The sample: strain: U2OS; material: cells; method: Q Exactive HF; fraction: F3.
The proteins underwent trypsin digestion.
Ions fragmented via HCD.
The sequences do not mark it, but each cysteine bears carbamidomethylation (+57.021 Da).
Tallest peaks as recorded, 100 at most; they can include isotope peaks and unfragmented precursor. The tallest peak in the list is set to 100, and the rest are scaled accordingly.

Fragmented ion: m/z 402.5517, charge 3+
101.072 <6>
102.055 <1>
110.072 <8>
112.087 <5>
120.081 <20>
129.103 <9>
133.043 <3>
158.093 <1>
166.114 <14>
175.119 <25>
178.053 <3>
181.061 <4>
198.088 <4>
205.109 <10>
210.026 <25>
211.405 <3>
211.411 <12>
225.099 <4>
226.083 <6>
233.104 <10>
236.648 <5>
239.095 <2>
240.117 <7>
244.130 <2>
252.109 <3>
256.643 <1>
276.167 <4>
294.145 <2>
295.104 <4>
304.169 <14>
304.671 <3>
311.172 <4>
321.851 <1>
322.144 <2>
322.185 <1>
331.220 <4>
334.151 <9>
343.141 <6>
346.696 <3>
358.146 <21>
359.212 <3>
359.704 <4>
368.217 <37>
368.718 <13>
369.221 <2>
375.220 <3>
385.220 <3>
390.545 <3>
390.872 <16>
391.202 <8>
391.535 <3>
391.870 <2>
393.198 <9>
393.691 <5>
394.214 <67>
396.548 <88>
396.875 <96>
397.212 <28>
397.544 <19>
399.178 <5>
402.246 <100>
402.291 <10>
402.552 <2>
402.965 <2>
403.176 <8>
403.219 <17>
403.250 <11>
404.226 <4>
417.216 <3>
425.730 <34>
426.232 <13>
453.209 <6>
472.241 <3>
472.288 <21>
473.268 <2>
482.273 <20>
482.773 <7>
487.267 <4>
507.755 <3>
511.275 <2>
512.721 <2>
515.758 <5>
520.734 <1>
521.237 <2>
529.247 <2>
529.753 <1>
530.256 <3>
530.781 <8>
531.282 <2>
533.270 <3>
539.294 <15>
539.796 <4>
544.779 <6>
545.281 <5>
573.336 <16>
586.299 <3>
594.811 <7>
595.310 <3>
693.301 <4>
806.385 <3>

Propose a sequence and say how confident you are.
QNIN[+0.9840]KFERR
Match probability: 99%

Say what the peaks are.
| m/z | ion |
|---|---|
| 396.88 | parent-NH3^3+ |
| 396.55 | parent-H2O^3+ |
| 368.22 | y5^2+ |
| 425.73 | y6^2+ |
| 397.21 | parent-NH3^3+ iso1 |
| 175.12 | y1 |
| 482.27 | y7^2+ |
| 120.08 | imm(F) |
| 397.54 | parent-NH3^3+ iso2 |
| 539.29 | y8^2+ |
| 304.17 | y4^2+ |
| 166.11 | y2^2+ |
| 368.72 | y5^2+ iso1 |
| 426.23 | y6^2+ iso1 |
| 530.78 | y8-NH3^2+ |
| 482.77 | y7^2+ iso1 |
| 101.07 | a1 |
| 453.21 | b4-H2O |
| 226.08 | b2-NH3 |
| 112.09 | imm(R-NH3) |
| 331.22 | y2 |
| 539.80 | y8^2+ iso1 |
| 225.10 | b2-H2O |
| 359.70 | y5-NH3^2+ |
| 417.22 | y6-NH3^2+ |
| 507.76 | b8-NH3^2+ |
| 359.21 | y5-H2O^2+ |
| 304.67 | y4^2+ iso1 |
| 244.13 | N[+0.9840]K internal |
| 402.55 | parent^3+ |
| 369.22 | y5^2+ iso2 |
| 531.28 | y8-NH3^2+ iso1 |
| 473.27 | y7-H2O^2+ |
| 321.85 | y7^3+ |
| 322.19 | y7^3+ iso1 |
| 102.06 | imm(E) |
| 158.09 | y1-NH3 |